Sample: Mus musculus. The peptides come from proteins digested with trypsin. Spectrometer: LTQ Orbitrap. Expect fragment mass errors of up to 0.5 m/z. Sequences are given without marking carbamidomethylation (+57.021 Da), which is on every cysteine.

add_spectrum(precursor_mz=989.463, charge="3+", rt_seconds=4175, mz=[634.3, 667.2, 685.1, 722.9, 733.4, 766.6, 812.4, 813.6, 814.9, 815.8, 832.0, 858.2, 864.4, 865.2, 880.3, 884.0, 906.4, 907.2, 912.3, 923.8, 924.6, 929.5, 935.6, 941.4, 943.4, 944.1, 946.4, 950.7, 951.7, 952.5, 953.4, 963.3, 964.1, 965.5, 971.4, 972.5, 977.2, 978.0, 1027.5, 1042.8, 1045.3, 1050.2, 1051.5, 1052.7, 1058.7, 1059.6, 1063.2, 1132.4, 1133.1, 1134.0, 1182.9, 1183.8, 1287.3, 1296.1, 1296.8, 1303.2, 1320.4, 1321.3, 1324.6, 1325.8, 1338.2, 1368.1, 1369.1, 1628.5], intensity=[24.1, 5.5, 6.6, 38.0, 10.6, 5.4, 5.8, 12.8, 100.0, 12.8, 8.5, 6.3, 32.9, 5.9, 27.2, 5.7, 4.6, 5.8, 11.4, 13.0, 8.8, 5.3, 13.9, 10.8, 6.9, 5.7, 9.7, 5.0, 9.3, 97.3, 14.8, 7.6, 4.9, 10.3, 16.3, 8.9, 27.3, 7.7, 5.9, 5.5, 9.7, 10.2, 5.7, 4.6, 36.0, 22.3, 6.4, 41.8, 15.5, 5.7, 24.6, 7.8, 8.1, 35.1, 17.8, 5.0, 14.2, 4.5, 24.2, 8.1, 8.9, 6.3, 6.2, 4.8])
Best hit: SGSSGPETFNVGSMPSPQQQVMVGQMHR(+6) - high
Modifications: a heavy SILAC label on R28; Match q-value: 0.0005; Neutral mass: 2965.367 Da; Order taken from the database: S1-S3, P6-E7, N10-V11, P17-Q20, G24-R28
Interpreted peaks: 634.3 y5; 685.1 b8-H2O; 722.9 y12 2+; 733.4 y6; 766.6 y13 2+; 814.9 y14 2+; 864.4 y7; 865.2 y7 isotope; 880.3 y15 2+; 923.8 y16 2+; 929.5 b19-H2O 2+; 943.4 y17-H2O 2+; 946.4 b10-H2O or y8-NH3; 952.5 y17 2+; 963.3 y8; 964.1 y8 isotope; 1045.3 b11-H2O; 1050.2 y19-H2O 2+; 1058.7 y19 2+; 1132.4 y20 2+; 1182.9 y21 2+; 1287.3 y23-H2O 2+; 1296.1 y23 2+; 1320.4 b14-H2O; 1321.3 b14-H2O isotope; 1324.6 y24 2+; 1368.1 y25 2+